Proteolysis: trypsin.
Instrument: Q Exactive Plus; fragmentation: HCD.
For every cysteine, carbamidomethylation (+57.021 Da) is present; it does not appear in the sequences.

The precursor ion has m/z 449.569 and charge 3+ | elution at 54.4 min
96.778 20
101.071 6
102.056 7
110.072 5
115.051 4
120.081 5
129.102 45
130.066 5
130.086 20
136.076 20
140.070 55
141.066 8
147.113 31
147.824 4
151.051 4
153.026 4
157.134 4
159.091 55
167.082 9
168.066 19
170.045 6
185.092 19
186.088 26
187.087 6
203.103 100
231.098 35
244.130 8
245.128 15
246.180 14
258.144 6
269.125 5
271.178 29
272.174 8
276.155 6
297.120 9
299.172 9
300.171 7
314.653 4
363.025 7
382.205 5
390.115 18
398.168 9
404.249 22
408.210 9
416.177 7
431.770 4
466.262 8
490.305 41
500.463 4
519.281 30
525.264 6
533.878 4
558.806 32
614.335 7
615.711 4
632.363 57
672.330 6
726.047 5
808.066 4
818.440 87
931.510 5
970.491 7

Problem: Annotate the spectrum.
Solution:
m/z 102.056: E immonium
m/z 115.051: int GG
m/z 129.102: y1-H2O
m/z 130.066: y2-NH3++
m/z 130.086: y1-NH3
m/z 147.113: y1
m/z 159.091: W immonium
m/z 186.088: int GGA
m/z 203.103: a2
m/z 231.098: b2
m/z 244.130: int DK
m/z 258.144: y2-H2O
m/z 272.174: int IW-CO
m/z 276.155: y2
m/z 299.172: int GGAI
m/z 300.171: int IW
m/z 398.168: b5-H2O
m/z 404.249: y3
m/z 416.177: b5
m/z 466.262: y7++
m/z 519.281: y4
m/z 558.806: y10++
m/z 632.363: y5
m/z 818.440: y6
m/z 931.510: y7

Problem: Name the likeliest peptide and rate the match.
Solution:
1. TEGGAIWLDKEK	99%

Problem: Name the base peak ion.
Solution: m/z 203.103, ion a2, the first 2 residues (TE), charge 1+, minus CO.

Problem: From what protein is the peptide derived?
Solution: Tyrosine--tRNA ligase 1 (tyrS1, P22326, Bacillus subtilis), residues 236 to 247.

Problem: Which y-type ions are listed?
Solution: y1, y2, y3, y4, y5, y6, y7 and y10.

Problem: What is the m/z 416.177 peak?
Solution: m/z 416.177, ion b5, the first 5 residues (TEGGA), charge 1+.